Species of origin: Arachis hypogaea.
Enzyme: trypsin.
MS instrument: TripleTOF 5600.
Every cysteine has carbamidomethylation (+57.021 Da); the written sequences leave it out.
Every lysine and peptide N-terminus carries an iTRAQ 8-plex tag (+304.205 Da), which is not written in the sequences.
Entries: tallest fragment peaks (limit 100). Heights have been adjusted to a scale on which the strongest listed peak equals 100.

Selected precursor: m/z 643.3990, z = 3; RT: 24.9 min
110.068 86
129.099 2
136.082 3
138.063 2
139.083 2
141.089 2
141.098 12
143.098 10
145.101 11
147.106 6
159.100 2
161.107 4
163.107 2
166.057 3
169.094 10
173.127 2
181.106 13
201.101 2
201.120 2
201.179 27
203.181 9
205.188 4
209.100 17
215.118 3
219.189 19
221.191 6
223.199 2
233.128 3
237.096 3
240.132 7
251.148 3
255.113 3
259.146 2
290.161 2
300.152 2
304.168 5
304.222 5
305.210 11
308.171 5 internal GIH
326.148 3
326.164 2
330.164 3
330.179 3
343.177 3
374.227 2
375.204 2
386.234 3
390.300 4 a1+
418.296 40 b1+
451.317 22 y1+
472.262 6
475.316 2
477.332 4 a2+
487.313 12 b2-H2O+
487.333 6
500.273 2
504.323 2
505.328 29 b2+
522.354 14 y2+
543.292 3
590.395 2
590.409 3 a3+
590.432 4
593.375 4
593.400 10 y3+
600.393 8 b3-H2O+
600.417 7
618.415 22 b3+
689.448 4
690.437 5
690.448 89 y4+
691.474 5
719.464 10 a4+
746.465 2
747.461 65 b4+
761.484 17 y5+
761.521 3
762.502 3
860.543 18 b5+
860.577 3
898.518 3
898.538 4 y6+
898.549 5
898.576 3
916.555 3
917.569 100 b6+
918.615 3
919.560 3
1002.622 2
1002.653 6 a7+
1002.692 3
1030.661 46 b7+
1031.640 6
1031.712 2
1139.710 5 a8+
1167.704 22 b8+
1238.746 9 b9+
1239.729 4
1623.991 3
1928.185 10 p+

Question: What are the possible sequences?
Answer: LSIEIGIHAPAAK
Confidence in the match: 0.99
Other candidates: none

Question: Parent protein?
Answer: Bet v I/Major latex protein domain-containing protein (Ahy_B08g090263, A0A444XZU4), residues 21 to 33; it is shared, with other genes numbering 1.